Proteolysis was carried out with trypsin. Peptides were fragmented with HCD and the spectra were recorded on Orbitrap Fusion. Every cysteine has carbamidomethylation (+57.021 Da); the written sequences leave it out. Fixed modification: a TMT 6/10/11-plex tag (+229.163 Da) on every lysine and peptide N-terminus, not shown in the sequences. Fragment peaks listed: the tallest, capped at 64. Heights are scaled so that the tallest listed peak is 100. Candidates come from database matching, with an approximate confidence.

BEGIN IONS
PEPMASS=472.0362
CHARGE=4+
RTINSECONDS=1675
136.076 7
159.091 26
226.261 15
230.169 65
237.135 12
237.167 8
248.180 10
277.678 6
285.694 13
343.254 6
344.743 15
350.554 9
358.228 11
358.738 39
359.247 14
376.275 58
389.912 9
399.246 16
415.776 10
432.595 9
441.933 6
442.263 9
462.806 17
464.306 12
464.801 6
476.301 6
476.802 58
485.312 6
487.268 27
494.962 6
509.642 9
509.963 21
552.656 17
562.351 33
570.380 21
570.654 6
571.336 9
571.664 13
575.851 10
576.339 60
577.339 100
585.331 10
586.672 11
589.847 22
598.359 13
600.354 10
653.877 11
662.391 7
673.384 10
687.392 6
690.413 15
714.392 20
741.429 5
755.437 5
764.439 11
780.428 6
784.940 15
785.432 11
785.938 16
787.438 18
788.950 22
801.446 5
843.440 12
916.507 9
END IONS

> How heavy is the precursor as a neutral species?
Multiplying (m/z − 1.00728) by 4 gives a neutral mass of 1884.116 Da.

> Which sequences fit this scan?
{"EKPRPEQWK": "secure, 99%"}

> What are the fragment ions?
y(1) +K 376.275
y(2) +W 562.351
y(3) +Q 690.413
y(5) +PE 916.507
y(7)^2 +PR 585.331
y(8)^3 +K 509.642
b(2)^2 +EK 358.738
b(4)^2 +PR 485.312
b(6)^2 +PE 598.359
b(6)^3 399.246
b(7)^2 +Q 662.391
b(7)^3 441.933
b(8)^2 +W 755.437
y(1)-NH3 359.247
y(3)-NH3 673.384
y(4)-H2O 801.446
y(7)-H2O^2 576.339
b(4)-NH3^2 476.802
b(6)-NH3^2 589.847
b(7)-NH3^2 653.877
imm. W 159.091
whole tag 230.169
b(7)^3 isotope 442.263

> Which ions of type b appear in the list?
b2, b4, b6, b7 and b8.

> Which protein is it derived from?
DENN domain-containing protein 3 (DENND3, A2RUS2), residues 9 to 17.